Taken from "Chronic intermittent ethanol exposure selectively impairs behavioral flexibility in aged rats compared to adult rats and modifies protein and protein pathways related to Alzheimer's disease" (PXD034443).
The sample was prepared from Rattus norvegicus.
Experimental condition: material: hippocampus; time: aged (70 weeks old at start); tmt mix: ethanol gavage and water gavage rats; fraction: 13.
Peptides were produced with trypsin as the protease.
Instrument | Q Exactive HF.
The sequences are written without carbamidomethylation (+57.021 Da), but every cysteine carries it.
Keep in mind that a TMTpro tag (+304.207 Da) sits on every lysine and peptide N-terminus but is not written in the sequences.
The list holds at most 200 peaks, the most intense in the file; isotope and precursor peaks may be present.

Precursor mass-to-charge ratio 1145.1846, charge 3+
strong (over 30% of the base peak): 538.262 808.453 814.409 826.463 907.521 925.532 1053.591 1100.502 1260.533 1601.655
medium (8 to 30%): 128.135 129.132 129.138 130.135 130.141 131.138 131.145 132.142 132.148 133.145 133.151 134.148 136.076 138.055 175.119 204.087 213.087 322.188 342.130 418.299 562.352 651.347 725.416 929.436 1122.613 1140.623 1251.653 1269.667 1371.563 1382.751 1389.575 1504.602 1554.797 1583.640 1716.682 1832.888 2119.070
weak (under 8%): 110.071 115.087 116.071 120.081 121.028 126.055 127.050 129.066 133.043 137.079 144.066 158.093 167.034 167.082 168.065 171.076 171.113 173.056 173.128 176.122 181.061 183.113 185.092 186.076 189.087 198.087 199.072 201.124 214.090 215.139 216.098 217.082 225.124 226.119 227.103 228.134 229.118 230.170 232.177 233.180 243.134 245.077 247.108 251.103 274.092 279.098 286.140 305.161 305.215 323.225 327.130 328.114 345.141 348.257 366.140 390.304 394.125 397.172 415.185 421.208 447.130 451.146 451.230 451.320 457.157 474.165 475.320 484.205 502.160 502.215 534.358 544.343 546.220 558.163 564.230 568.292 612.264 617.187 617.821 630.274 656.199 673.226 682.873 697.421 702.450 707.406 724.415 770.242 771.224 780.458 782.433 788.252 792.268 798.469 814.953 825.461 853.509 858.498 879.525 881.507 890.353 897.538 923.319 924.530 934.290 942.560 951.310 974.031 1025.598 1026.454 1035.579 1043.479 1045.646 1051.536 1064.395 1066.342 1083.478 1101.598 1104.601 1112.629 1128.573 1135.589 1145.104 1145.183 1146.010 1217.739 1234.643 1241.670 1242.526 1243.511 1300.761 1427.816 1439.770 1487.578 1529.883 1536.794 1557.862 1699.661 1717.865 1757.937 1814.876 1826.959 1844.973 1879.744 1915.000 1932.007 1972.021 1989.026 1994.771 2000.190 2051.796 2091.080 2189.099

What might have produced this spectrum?
LGSYTVQSELGDYDPDECGNDYISEFR
Chance of being right: 0.99

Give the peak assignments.
120.081 = imm F; 128.135 = reporter; 129.132 = reporter; 129.138 = reporter; 130.135 = reporter; 130.141 = reporter; 131.138 = reporter; 131.145 = reporter; 132.142 = reporter; 132.148 = reporter; 133.043 = imm C(cam); 133.145 = reporter; 133.151 = reporter; 134.148 = reporter; 136.076 = imm Y; 137.079 = imm Y isotope; 158.093 = y1-NH3; 171.113 = int. LG; 173.056 = int. GD; 173.128 = int. TV-CO; 175.119 = y1; 176.122 = y1 isotope; 183.113 = int. TV-H2O; 185.092 = int. DP-CO; 189.087 = int. SE-CO; 198.087 = int. QS-H2O; 199.072 = int. SE-H2O; 201.124 = int. TV; 213.087 = int. DP; 214.090 = int. DP isotope; 215.139 = int. EL-CO; 216.098 = int. QS; 217.082 = int. SE; 225.124 = int. EL-H2O; 226.119 = y3++; 228.134 = int. VQ; 243.134 = int. EL; 245.077 = int. DE; 251.103 = int. SY; 279.098 = int. DY; 286.140 = int. LGD; 305.161 = y2-NH3; 305.215 = whole tag; 322.188 = y2; 327.130 = int. QSE-H2O; 328.114 = int. DPD; 342.130 = int. PDE; 345.141 = int. QSE; 390.304 = a1; 394.125 = int. DYD; 415.185 = int. ELGD; 418.299 = b1; 447.130 = int. CGND; 451.146 = int. GDYD; 451.230 = y3; 457.157 = int. DPDE; 475.320 = b2; 502.160 = int. PDEC; 534.358 = a3; 538.262 = y4; 544.343 = b3-H2O; 562.352 = b3; 651.347 = y5; 673.226 = int. PDECGN; 697.421 = a4; 707.406 = b4-H2O; 725.416 = b4; 798.469 = a5; 808.453 = b5-H2O; 814.409 = y6; 826.463 = b5; 897.538 = a6; 907.521 = b6-H2O; 925.532 = b6; 929.436 = y7; 1025.598 = a7; 1026.454 = y8-NH3; 1035.579 = b7-H2O; 1043.479 = y8; 1053.591 = b7; 1083.478 = y9-NH3; 1100.502 = y9; 1112.629 = a8; 1122.613 = b8-H2O; 1140.623 = b8; 1145.183 = precursor+++; 1241.670 = a9; 1242.526 = y10-H2O; 1243.511 = y10-NH3; 1251.653 = b9-H2O; 1260.533 = y10; 1269.667 = b9; 1371.563 = y11-H2O; 1382.751 = b10; 1389.575 = y11; 1439.770 = b11; 1487.578 = y12-NH3; 1504.602 = y12; 1536.794 = b12-H2O; 1554.797 = b12; 1583.640 = y13-H2O; 1601.655 = y13; 1699.661 = y14-NH3; 1716.682 = y14; 1717.865 = b13; 1814.876 = b14-H2O; 1832.888 = b14; 1879.744 = y15; 1994.771 = y16; 2051.796 = y17

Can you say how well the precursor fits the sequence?
By calculation the m/z is 1145.1828, which means an error of +1.6 ppm.

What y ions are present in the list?
y1, y2, y3, y4, y5, y6, y7, y8, y9, y10, y11, y12, y13, y14, y15, y16 and y17.

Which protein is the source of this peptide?
Erythrocyte membrane protein band 4.1-like 3 (Epb41l3, A6KF70), residues 231 to 257 (shared; other genes: 2).

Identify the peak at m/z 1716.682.
m/z 1716.682, ion y14, the last 14 residues (DPDECGNDYISEFR), charge 1+.